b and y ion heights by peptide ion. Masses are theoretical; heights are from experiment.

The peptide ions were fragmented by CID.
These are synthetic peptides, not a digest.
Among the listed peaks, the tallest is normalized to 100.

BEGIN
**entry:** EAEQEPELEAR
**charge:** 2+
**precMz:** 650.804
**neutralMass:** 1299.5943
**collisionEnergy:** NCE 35
Peak	mz	Abundance (%)	label
1	201.087	1	b2
2	246.156	8	y2
3	330.130	3	b3
4	357.693	3	y6(2+)
5	375.199	13	y3
6	422.214	2	y7(2+)
7	458.188	4	b4
8	486.243	7	y8(2+)
9	488.283	4	y4
10	550.765	12	y9(2+)
11	586.283	2	y10(2+)
12	587.231	24	b5
13	617.325	2	y5
14	684.284	1	b6
15	714.378	100	y6
16	813.326	1	b7
17	843.421	21	y7
18	926.410	3	b8
19	971.479	9	y8
20	1055.453	3	b9
21	1100.522	1	y9
22	1126.490	5	b10
END

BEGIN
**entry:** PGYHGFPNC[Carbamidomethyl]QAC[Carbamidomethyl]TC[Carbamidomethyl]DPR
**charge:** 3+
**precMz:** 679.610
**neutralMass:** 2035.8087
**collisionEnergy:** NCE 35
Peak	mz	Abundance (%)	label
1	272.172	28	y2
2	455.204	2	b4
3	515.714	2	b9(2+)
4	547.229	3	y4
5	579.743	5	b10(2+)
6	584.221	1	y9(2+)
7	615.261	8	b11(2+)
8	641.242	1	y10(2+)
9	648.277	4	y5
10	659.294	6	b6
11	689.768	1	y11(2+)
12	745.801	1	b13(2+)
13	791.813	1	y13(2+)
14	808.308	6	y6
15	870.389	2	b8
16	879.345	6	y7
17	883.329	100	b15(2+)
18	1030.420	1	b9
END

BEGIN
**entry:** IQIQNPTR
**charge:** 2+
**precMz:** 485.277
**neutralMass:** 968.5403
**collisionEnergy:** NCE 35
Peak	mz	Abundance (%)	label
1	175.119	2	y1
2	242.150	46	b2
3	276.167	1	y2
4	355.234	13	b3
5	364.706	1	y6(2+)
6	373.219	14	y3
7	428.735	10	y7(2+)
8	597.336	6	b5
9	615.321	35	y5
10	728.405	100	y6
11	795.436	1	b7
12	856.464	2	y7
END

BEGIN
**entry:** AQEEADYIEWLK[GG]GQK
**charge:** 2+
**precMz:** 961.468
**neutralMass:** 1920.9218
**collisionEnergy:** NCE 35
Peak	mz	Abundance (%)	label
1	329.146	3	b3
2	332.193	23	y3
3	458.188	8	b4
4	529.225	5	b5
5	558.314	1	y8(2+)
6	574.331	44	y4
7	639.846	2	y9(2+)
8	644.252	14	b6
9	687.415	45	y5
10	697.359	2	y10(2+)
11	732.878	3	y11(2+)
12	795.875	3	b12(2+)
13	797.399	7	y12(2+)
14	807.316	17	b7
15	824.386	2	b13(2+)
16	861.920	31	y13(2+)
17	873.494	82	y6
18	888.415	9	b14(2+)
19	920.400	32	b8
20	925.950	4	y14(2+)
21	1002.537	100	y7
22	1049.442	22	b9
23	1115.621	56	y8
24	1235.521	16	b10
25	1278.684	49	y9
26	1348.606	17	b11
27	1393.711	33	y10
28	1464.748	23	y11
29	1590.743	25	b12
30	1593.791	10	y12
31	1647.765	2	b13
32	1722.833	6	y13
33	1775.823	6	b14
END

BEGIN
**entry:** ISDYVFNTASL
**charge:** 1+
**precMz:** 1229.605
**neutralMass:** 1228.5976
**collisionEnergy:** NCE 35
Peak	mz	Abundance (%)	label
1	505.262	3	y5
2	578.282	7	b5
3	652.330	23	y6
4	725.350	16	b6
5	751.398	7	y7
6	839.393	26	b7
7	914.462	4	y8
8	940.441	30	b8
9	1011.478	100	b9
10	1029.489	2	y9
11	1098.510	41	b10
12	1116.521	2	y10
END

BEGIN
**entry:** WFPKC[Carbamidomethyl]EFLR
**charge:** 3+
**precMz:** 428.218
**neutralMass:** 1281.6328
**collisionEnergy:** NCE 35
Peak	mz	Abundance (%)	label
1	175.119	2	y1
2	288.203	3	y2
3	334.155	17	b2
4	362.676	5	y5(2+)
5	435.271	4	y3
6	475.250	100	y7(2+)
7	548.784	24	y8(2+)
8	554.768	1	b8(2+)
9	564.314	3	y4
10	724.345	3	y5
END

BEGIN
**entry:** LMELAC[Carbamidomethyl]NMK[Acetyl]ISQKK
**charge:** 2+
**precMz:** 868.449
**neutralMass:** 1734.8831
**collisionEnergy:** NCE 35
Peak	mz	Abundance (%)	label
1	245.132	2	b2
2	275.208	8	y2
3	374.174	30	b3
4	403.266	6	y3
5	487.258	10	b4
6	490.298	77	y4
7	509.789	6	y8(2+)
8	558.296	10	b5
9	567.261	1	b9(2+)
10	589.805	9	y9(2+)
11	603.382	36	y5
12	623.803	2	b10(2+)
13	625.323	27	y10(2+)
14	667.319	1	b11(2+)
15	681.865	57	y11(2+)
16	718.326	7	b6
17	746.387	78	y12(2+)
18	773.488	40	y6
19	795.396	3	b13(2+)
20	811.907	26	y13(2+)
21	832.369	11	b7
22	904.528	24	y7
23	963.410	10	b8
24	1018.571	53	y8
25	1133.515	19	b9
26	1178.602	100	y9
27	1246.599	24	b10
28	1249.639	82	y10
29	1333.631	5	b11
30	1362.723	15	y11
31	1461.690	7	b12
32	1491.766	10	y12
33	1589.785	5	b13
END

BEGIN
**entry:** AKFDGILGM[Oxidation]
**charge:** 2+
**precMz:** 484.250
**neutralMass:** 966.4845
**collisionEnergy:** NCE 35
Peak	mz	Abundance (%)	label
1	166.053	15	y1
2	200.139	7	b2
3	223.075	43	y2
4	336.159	88	y3
5	347.208	3	b3
6	449.243	6	y4
7	462.235	20	b4
8	506.264	16	y5
9	519.256	3	b5
10	621.291	5	y6
11	632.340	100	b6
12	745.424	66	b7
13	768.360	21	y7
14	802.446	14	b8
END

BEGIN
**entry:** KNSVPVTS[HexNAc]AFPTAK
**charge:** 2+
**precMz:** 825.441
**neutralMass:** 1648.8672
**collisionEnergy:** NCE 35
Peak	mz	Abundance (%)	label
1	243.145	3	b2
2	416.250	18	y4
3	429.246	21	b4
4	563.319	4	y5
5	625.367	3	b6
6	634.356	2	y6
7	660.856	1	y11(2+)
8	716.870	2	b12(2+)
9	726.414	6	b7
10	761.393	2	y13(2+)
11	1025.515	4	y8
12	1124.583	1	y9
13	1221.636	100	y10
14	1234.631	7	b10
15	1320.705	5	y11
16	1407.737	8	y12
17	1432.732	1	b12
18	1503.769	1	b13
19	1521.780	9	y13
END

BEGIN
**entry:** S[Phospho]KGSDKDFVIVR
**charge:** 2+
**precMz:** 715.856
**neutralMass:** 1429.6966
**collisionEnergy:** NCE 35
Peak	mz	Abundance (%)	label
1	274.187	6	y2
2	296.101	6	b2
3	342.142	1	b6(2+)
4	353.122	2	b3
5	387.271	12	y3
6	399.655	1	b7(2+)
7	438.769	5	y7(2+)
8	440.154	3	b4
9	473.189	4	b8(2+)
10	486.340	10	y4
11	496.282	1	y8(2+)
12	539.798	4	y9(2+)
13	555.181	15	b5
14	568.309	70	y10(2+)
15	628.800	3	b11(2+)
16	632.356	69	y11(2+)
17	633.408	73	y5
18	683.276	12	b6
19	748.435	21	y6
20	798.303	16	b7
21	876.530	39	y7
22	945.371	1	b8
23	991.557	4	y8
24	1044.440	5	b9
25	1078.589	29	y9
26	1135.611	100	y10
27	1256.592	9	b11
END

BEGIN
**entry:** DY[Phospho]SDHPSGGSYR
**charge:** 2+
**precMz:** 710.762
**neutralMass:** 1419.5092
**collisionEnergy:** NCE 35
Peak	mz	Abundance (%)	label
1	338.182	2	y2
2	359.064	5	b2
3	362.175	3	y7(2+)
4	425.214	2	y3
5	430.704	8	y8(2+)
6	446.096	3	b3
7	470.148	3	b8(2+)
8	482.236	3	y4
9	488.218	2	y9(2+)
10	498.658	1	b9(2+)
11	531.734	6	y10(2+)
12	539.257	11	y5
13	561.123	7	b4
14	623.706	2	b11(2+)
15	626.289	13	y6
16	653.248	41	y11(2+)
17	698.182	62	b5
18	723.342	100	y7
19	795.234	2	b6
20	860.401	18	y8
21	882.267	3	b7
22	939.288	2	b8
23	975.428	3	y9
24	996.310	3	b9
25	1062.460	3	y10
26	1246.405	2	b11
END

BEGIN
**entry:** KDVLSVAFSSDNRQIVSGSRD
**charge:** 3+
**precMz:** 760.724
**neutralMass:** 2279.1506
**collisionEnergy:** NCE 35
Peak	mz	Abundance (%)	label
1	244.129	4	b2
2	343.198	3	b3
3	357.213	2	b7(2+)
4	434.199	1	y4
5	456.282	4	b4
6	474.263	2	b9(2+)
7	509.275	3	y9(2+)
8	521.231	3	y5
9	543.314	3	b5
10	566.297	70	y10(2+)
11	575.293	1	b11(2+)
12	620.300	5	y6
13	623.810	2	y11(2+)
14	642.382	8	b6
15	667.326	8	y12(2+)
16	710.842	24	y13(2+)
17	713.419	6	b7
18	733.384	9	y7
19	774.394	1	b14(2+)
20	784.377	33	y14(2+)
21	819.895	61	y15(2+)
22	830.936	1	b15(2+)
23	860.488	3	b8
24	861.442	6	y8
25	869.429	33	y16(2+)
26	912.945	89	y17(2+)
27	923.987	2	b17(2+)
28	952.497	2	b18(2+)
29	969.487	56	y18(2+)
30	1017.544	1	y9
31	1019.022	47	y19(2+)
32	1034.552	1	b10
33	1076.535	100	y20(2+)
34	1131.587	3	y10
35	1149.579	10	b11
END